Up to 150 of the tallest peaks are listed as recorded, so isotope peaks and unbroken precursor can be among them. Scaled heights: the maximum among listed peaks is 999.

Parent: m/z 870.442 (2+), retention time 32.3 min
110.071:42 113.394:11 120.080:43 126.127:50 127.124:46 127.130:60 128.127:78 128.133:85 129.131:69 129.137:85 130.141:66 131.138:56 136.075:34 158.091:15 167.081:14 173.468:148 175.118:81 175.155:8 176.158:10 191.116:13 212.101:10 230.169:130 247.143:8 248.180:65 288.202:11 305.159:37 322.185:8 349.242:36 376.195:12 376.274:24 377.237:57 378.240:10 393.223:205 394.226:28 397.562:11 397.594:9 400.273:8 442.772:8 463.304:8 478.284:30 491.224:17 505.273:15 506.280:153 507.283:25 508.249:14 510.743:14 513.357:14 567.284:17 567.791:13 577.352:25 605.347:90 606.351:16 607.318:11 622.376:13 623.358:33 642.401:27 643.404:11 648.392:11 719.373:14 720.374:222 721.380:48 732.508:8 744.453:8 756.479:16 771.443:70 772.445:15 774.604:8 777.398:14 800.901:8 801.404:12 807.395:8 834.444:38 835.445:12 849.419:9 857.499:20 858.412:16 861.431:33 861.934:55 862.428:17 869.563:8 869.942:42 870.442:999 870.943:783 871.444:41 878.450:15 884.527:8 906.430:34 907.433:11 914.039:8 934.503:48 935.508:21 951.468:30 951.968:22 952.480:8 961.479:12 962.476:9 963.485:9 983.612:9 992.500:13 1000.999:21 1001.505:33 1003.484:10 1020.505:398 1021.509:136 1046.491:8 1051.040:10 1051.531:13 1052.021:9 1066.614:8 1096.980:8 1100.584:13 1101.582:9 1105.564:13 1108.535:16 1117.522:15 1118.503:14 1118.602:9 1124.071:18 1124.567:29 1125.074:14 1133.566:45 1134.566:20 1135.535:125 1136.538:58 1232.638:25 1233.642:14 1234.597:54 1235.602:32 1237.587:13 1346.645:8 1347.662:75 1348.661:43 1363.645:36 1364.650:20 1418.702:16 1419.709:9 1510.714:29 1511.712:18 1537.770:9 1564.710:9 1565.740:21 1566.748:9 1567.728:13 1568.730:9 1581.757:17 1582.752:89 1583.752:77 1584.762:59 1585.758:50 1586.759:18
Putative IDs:
1) [+229.1629]-FEVN[+0.9840]GENLVDAFR, probability 0.99
Modified residues: a TMT 6/10/11-plex tag on the N-terminus and deamidation on N4 | Elemental formula: C75[13C]4H119N18[15N]O25 | Backbone bonds with an ion: 11 of 12 | Taxon: Chaetomium thermophilum | Measured neutral mass: 1738.869 Da | Stretches of unproven order: N7-L8
Fragment annotation: 120.08: imm F | 126.13: reporter | 127.12: reporter | 127.13: reporter | 128.13: reporter | 128.13: reporter | 129.13: reporter | 129.14: reporter | 130.14: reporter | 131.14: reporter | 158.09: y(1)-NH3 | 175.12: y(1) | 230.17: tag ion | 305.16: y(2)-NH3 | 322.19: y(2) | 349.24: a(1) | 376.20: y(3)-NH3 | 377.24: b(1) | 378.24: b(1) isotope | 393.22: y(3) | 394.23: y(3) isotope | 478.28: a(2) | 491.22: y(4)-NH3 | 506.28: b(2) | 507.28: b(2) isotope | 508.25: y(4) | 577.35: a(3) | 605.35: b(3) | 606.35: b(3) isotope | 607.32: y(5) | 720.37: b(4) | 721.38: b(4) isotope | 777.40: b(5) | 834.44: y(7) | 835.45: y(7) isotope | 861.43: precursor-H2O++ | 861.93: precursor-NH3++ | 862.43: precursor-NH3++ isotope | 870.44: precursor++ | 870.94: precursor++ isotope | 871.44: precursor++ 2nd isotope | 906.43: b(6) | 907.43: b(6) isotope | 1003.48: y(9)-NH3 | 1020.51: y(9) | 1021.51: y(9) isotope | 1105.56: a(8) | 1117.52: y(10)-H2O | 1118.50: y(10)-NH3 | 1133.57: b(8) | 1134.57: b(8) isotope | 1135.54: y(10) | 1136.54: y(10) isotope | 1232.64: b(9) | 1233.64: b(9) isotope | 1234.60: y(11) | 1235.60: y(11) isotope | 1347.66: b(10) | 1348.66: b(10) isotope | 1363.65: y(12) | 1364.65: y(12) isotope | 1418.70: b(11) | 1419.71: b(11) isotope

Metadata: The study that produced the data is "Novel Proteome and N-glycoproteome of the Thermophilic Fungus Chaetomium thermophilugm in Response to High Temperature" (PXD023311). The sample is from Thermochaetoides thermophila. Proteins were cut into peptides with trypsin. For these measurements the instrument was Q Exactive Plus and fragmentation was done by HCD.